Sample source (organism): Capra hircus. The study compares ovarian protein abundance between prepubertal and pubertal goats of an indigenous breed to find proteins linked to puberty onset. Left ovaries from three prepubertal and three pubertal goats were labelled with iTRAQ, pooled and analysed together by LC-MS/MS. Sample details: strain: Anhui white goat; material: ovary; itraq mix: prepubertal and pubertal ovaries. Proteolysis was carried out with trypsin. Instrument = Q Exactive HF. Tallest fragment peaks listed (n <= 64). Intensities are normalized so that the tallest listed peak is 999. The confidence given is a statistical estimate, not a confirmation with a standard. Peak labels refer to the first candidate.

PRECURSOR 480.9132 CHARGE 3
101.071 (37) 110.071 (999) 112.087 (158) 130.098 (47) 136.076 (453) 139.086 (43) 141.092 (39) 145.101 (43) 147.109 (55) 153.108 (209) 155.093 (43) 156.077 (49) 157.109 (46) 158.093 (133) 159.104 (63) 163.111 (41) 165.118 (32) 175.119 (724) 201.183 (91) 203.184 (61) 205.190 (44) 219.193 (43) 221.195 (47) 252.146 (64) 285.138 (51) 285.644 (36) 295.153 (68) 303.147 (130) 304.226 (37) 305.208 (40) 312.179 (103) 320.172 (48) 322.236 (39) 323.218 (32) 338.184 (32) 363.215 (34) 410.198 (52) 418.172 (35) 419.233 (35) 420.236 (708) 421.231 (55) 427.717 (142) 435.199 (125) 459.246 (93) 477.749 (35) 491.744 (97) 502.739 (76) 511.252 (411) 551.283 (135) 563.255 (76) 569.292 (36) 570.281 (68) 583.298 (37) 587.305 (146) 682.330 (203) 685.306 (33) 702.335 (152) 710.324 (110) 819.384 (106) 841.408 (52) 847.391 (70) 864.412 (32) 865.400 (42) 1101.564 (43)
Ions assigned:
| m/z | ion |
|---|---|
| 175.12 | y1 +R |
| 312.18 | y2 +H |
| 459.25 | y3 +F |
| 587.31 | y4 +Q |
| 702.34 | y5 +D |
| 511.25 | y7(2+) +YR |
| 420.24 | b1 +[iTRAQ8plex]-D |
| 583.30 | b2 +Y |
| 427.72 | b4(2+) +RD |
| 491.74 | b5(2+) +Q |
| 157.11 | y1-H2O |
| 158.09 | y1-NH3 |
| 295.15 | y2-NH3 |
| 569.29 | y4-H2O |
| 570.28 | y4-NH3 |
| 285.64 | y4-NH3(2+) |
| 685.31 | y5-NH3 |
| 841.41 | y6-NH3 |
| 502.74 | y7-NH3(2+) |
| 320.17 | YR internal |
| 435.20 | YRD internal |
| 563.26 | YRDQ internal |
| 101.07 | imm. Q |
| 110.07 | imm. H |
| 112.09 | imm. R-NH3 |
| 136.08 | imm. Y |
Candidate: [iTRAQ8plex]-DYRDQFHR
Match confidence: 99%
Modified residues: an iTRAQ 8-plex tag on the N-terminus | Formula: C56[13C]7H93N20[15N]O18 | Theoretical neutral mass: 1439.7213 Da | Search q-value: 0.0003 | Neutral mass: 1439.718 Da